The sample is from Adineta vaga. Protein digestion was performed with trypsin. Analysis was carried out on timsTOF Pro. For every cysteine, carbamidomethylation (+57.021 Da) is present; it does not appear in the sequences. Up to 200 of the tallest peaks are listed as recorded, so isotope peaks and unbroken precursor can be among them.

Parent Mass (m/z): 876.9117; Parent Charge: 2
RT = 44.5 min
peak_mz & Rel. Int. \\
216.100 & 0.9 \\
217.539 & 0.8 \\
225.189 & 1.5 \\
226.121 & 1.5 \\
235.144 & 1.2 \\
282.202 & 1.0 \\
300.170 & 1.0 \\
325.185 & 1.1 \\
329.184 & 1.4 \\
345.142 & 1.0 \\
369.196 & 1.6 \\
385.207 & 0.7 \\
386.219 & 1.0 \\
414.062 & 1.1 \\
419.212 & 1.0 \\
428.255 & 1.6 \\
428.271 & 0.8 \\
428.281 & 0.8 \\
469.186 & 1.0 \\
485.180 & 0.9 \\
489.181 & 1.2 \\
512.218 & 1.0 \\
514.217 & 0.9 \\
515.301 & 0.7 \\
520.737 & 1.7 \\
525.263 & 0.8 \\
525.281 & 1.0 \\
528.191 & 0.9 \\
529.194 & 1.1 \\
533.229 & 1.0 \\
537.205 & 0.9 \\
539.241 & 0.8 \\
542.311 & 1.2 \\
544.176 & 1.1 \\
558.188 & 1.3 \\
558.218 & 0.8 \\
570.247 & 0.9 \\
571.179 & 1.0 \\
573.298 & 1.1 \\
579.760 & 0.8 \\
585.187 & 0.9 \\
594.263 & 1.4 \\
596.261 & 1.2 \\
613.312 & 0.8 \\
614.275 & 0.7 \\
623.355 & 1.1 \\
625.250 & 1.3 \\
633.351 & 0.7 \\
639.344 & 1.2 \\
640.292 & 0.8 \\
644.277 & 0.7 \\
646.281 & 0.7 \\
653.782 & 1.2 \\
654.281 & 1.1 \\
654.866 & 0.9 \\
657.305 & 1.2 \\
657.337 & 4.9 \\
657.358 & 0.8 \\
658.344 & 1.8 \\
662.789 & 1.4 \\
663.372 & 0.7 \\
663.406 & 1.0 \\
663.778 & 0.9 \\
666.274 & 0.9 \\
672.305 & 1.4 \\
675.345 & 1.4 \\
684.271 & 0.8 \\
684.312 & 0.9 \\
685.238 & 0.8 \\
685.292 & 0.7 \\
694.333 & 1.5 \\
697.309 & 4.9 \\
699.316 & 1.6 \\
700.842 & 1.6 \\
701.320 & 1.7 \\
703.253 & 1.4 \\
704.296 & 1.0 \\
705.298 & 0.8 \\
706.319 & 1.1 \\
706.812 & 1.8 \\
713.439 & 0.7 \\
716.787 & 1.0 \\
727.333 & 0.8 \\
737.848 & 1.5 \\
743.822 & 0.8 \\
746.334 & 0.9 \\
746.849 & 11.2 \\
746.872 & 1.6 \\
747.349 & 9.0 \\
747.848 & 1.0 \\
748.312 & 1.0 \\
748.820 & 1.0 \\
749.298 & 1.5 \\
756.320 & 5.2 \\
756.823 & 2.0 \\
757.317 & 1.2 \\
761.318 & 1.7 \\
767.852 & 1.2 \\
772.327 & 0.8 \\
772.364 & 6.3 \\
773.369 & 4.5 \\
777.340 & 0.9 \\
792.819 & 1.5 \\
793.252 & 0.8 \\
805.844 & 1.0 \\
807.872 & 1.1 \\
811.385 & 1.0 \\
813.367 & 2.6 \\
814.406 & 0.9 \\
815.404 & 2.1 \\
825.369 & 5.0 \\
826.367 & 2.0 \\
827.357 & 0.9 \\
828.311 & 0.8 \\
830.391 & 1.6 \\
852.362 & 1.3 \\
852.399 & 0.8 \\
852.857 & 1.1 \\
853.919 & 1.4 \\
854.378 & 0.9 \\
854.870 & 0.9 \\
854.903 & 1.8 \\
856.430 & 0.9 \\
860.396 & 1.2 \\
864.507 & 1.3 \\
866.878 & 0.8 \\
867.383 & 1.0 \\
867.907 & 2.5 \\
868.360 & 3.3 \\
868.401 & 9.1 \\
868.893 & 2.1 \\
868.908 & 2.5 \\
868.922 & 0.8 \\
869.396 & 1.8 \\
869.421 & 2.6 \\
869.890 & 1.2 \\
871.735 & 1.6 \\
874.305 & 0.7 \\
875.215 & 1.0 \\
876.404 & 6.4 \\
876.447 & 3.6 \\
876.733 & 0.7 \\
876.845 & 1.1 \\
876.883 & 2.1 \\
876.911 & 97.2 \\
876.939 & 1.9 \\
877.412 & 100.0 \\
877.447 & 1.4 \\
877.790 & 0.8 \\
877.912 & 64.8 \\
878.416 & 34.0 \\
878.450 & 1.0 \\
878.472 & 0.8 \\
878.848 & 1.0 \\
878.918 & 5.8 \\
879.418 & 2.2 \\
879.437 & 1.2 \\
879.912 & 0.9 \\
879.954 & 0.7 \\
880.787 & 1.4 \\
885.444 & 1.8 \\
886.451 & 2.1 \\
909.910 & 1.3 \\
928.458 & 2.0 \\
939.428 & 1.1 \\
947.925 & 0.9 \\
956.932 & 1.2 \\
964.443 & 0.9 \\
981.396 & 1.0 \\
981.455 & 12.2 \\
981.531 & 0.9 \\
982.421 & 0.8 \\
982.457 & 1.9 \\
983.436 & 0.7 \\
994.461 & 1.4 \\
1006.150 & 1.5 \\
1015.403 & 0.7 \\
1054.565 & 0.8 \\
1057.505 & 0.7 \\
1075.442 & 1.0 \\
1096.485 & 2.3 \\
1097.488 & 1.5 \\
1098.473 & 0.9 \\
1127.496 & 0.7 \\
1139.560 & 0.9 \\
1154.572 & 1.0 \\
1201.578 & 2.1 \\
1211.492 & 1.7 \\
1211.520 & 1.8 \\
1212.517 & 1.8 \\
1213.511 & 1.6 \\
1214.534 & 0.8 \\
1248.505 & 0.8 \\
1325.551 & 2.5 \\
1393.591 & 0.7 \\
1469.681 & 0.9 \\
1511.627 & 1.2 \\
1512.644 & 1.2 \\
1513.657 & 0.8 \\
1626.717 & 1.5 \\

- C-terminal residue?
  Arginine, i.e. R.

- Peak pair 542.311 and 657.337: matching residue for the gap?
  They sit 115.026 apart, and that matches aspartate (D) (residue mass 115.027).

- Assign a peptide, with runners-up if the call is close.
  KLWNDN[Deamidated]GVQTCFNR
Chance of being right: 99%

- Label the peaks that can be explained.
  329.184 VQT internal, 428.271 b3, 525.281 b4-NH3, 542.311 b4, 596.261 y4, 657.337 b5, 658.344 b5 iso1, 697.309 y5, 756.320 y12^2, 756.823 y12^2 iso1, 772.364 b6, 773.369 b6 iso1, 825.369 y6, 826.367 y6 iso1, 867.907 p-H2O^2, 868.401 p-NH3^2, 868.908 p-NH3^2 iso1, 876.911 p^2, 877.412 p^2 iso1, 877.912 p^2 iso2, 878.416 p^2 iso3, 928.458 b8, 964.443 y8-NH3, 981.455 y8, 982.457 y8 iso1, 1096.485 y9, 1097.488 y9 iso1, 1139.560 b10-H2O, 1211.520 y10, 1212.517 y10 iso1, 1213.511 y10 iso2, 1325.551 y11, 1511.627 y12

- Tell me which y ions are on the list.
  y4, y5, y6, y8, y9, y10, y11 and y12.